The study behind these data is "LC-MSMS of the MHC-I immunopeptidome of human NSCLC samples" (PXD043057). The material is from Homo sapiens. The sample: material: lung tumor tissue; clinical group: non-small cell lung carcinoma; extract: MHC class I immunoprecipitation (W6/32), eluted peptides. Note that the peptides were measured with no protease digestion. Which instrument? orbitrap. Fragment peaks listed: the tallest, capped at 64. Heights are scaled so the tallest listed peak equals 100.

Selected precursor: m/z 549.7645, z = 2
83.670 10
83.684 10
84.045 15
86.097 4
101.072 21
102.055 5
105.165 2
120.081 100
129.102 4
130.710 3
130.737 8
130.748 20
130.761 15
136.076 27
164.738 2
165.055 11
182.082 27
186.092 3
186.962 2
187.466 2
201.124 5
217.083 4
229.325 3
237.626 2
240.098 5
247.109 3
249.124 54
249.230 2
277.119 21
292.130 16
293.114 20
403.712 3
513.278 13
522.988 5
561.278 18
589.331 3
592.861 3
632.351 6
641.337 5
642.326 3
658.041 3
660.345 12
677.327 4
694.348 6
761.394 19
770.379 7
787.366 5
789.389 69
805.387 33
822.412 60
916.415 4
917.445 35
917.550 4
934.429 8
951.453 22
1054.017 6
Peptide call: FEQRVEQY
Estimated confidence: 0.99
Competing matches: none in contention
Formula: C49H71N13O16
Calculated mass: 1097.5142 Da
Precursor mass error: +0.2 ppm
Backbone bonds with an ion: 7 of 7
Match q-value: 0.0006
Taxon: Homo sapiens
Precursor neutral mass: 1097.514 Da
Stretches of unproven order: none
Fragment assignments: y1+ (182.082), y5+ (694.348), y6+ (822.412), y7+ (951.453), b2+ (277.119), b4+ (561.278), b5+ (660.345), b6+ (789.389), b7+ (917.445), y2-H2O+ (292.130), y2-NH3+ (293.114), y5-NH3+ (677.327), y6-NH3+ (805.387), y7-NH3+ (934.429), a2+ (249.124), a5+ (632.351), a6+ (761.394), EQRV internal (513.278), imm E-H2O (84.045), imm Q (101.072), imm E (102.055), imm F (120.081), imm Y (136.076)